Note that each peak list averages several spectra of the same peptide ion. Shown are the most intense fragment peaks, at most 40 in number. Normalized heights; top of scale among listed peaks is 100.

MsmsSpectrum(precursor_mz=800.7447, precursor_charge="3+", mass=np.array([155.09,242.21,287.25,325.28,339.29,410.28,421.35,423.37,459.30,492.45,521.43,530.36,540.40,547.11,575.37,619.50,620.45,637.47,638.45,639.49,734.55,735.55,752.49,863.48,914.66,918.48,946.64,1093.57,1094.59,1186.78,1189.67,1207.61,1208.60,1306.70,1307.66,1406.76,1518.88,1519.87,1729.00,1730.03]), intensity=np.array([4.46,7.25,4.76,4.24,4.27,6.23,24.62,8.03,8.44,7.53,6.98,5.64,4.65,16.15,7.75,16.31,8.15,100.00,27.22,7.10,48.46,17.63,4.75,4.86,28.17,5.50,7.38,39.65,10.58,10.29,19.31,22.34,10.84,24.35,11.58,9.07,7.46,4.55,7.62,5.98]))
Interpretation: DLGAAFPPLLVVDPDQDPLHDR
Probability: 0.90
Elemental formula: C108H166N28O34 | Matched intensity: 53% | Cleavages seen: 9 of 21 | Order not fixed by the main ion series: D1-F6, P8-L9, L10-V11, P14-Q16, L19-R22
Identified fragments: 540.40 (y4); 637.47 (y5); 752.49 (y6); 547.11 (y9++); 1207.61 (y10); 1306.70 (y11); 1518.88 (y13); 1729.00 (y15); 575.37 (b6); 619.50 (y5-H2O); 863.48 (y7-NH3); 1189.67 (y10-H2O); 339.29 (b4-H2O); 620.45 (y5-H2O isotope); 638.45 (y5 isotope); 1208.60 (y10 isotope); 1307.66 (y11 isotope); 1519.87 (y13 isotope); 1730.03 (y15 isotope)

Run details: Material from Zea mays was analysed. Frag. method: HCD. Fragment masses are of low resolution, good to about 0.5 m/z.